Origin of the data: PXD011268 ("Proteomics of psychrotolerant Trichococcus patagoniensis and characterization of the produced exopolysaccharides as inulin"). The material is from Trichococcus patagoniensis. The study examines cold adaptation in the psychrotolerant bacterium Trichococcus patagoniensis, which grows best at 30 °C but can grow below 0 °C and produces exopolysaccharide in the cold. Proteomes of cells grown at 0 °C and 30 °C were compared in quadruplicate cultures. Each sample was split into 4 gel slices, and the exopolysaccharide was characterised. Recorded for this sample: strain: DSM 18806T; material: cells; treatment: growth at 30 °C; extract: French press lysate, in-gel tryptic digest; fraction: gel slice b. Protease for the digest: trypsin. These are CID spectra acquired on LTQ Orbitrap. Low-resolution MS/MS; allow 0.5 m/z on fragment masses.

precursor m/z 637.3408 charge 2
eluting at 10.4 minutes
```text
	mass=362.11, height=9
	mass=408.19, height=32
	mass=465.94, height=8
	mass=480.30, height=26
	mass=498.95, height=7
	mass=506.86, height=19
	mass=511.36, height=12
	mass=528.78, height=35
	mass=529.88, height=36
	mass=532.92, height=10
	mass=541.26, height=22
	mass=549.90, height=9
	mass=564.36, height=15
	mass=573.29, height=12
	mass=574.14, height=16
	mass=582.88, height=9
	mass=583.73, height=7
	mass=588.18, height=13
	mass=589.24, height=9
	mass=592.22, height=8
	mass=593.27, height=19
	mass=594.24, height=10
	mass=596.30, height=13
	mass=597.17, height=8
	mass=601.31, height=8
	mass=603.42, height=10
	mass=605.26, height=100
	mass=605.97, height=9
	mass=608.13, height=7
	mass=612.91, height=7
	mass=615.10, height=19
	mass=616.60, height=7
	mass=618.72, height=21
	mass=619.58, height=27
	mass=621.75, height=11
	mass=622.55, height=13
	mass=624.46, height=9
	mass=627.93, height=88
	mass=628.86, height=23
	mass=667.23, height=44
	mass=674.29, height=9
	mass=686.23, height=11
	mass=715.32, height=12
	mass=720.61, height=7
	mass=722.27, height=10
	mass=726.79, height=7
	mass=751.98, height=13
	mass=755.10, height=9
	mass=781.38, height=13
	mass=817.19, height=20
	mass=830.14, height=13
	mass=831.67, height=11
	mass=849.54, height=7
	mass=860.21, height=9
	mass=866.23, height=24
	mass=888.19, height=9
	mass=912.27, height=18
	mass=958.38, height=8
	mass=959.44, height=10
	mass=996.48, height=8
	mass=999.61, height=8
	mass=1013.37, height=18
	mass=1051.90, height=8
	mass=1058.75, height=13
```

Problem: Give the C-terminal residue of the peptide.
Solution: Lysine, K.

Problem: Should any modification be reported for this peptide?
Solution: Yes, record oxidation on M1.

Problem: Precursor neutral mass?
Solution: The m/z less the proton mass (1.00728), all multiplied by 2, is 1272.667 Da.

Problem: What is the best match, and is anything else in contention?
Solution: M[Oxidation]IFAKPAHSQK
Confidence: 99%

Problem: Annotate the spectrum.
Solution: {"362.11": "y(3) +SQK", "498.95": "y(4) +H", "667.23": "y(6) +PA", "866.23": "y(8) +AK", "1013.37": "y(9) +F", "408.19": "b(3) +M[Oxidation]IF", "912.27": "b(8)", "996.48": "y(9)-NH3", "686.23": "b(6)-H2O", "627.93": "p-H2O++"}

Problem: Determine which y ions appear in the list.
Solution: y3, y4, y6, y8 and y9.

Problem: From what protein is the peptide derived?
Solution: Uncharacterized protein YacL (C8U37_11172, A0A2T5IJJ4), residues 351 to 361.

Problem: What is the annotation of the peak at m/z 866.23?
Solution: m/z 866.23 is due to y(8), that is, the last 8 residues (AKPAHSQK), charge 1+.